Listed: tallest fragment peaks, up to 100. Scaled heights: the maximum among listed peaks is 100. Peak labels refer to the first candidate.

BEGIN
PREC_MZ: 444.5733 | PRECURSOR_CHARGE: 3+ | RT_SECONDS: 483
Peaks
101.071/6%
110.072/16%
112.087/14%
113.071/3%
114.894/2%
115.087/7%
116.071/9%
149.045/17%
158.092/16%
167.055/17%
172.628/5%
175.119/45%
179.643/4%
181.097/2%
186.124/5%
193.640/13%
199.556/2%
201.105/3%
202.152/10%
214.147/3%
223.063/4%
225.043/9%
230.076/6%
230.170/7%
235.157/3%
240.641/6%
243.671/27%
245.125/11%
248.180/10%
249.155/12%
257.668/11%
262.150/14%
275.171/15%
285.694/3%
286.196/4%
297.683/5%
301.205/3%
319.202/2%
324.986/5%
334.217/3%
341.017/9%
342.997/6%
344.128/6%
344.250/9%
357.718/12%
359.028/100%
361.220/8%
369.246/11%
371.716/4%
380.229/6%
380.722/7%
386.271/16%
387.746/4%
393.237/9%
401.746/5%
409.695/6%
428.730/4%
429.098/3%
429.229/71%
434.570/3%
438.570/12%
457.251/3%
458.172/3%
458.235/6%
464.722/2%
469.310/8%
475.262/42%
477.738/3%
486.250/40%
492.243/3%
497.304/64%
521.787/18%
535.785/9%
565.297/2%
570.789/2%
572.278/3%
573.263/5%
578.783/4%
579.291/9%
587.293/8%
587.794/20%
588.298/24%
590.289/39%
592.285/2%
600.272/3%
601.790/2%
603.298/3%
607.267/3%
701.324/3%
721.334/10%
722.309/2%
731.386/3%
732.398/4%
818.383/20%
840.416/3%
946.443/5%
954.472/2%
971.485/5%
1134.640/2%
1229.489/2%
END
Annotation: 101.071 (Imm-Q), 112.087 (Imm-R-NH3), 158.092 (y1-NH3), 175.119 (y1), 193.640 (b1^2), 230.076 (internal DN), 230.170 (cleaved tag), 245.125 (y2-NH3), 249.155 (b2-NH3^2), 257.668 (b2^2), 262.150 (y2), 297.683 (b3-NH3^2), 344.128 (internal PMD), 361.220 (y3), 371.716 (b4^2), 386.271 (b1), 409.695 (y7^2), 429.229 (b5^2), 438.570 (prec-H2O^3), 457.251 (y4-H2O), 458.172 (internal PMDN), 458.235 (y4-NH3), 464.722 (y8-H2O^2), 475.262 (y4), 477.738 (b6-NH3^2), 486.250 (b6^2), 497.304 (b2-NH3), 535.785 (b7^2), 570.789 (b8-NH3^2), 572.278 (y5-H2O), 573.263 (y5-NH3), 590.289 (y5), 721.334 (y6), 818.383 (y7), 840.416 (b5-NH3), 946.443 (y8), 954.472 (b6-NH3), 971.485 (b6)
What it could be:
* (+229.16)-RQPMDNVSR (prob. 99%)
Formula: C51[13C]4H95N18[15N]O17S | Precursor error: +0.2 ppm | Protein: Integrator complex subunit 1 (INTS1, A0A8V0Z496) | Protein's organism: Gallus gallus | Measured neutral mass: 1330.698 Da

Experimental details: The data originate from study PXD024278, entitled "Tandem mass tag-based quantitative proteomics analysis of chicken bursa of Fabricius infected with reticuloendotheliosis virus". The sample under study is from Gallus gallus. Cleaved with trypsin. The instrument was Q Exactive Plus, and the fragmentation method was HCD.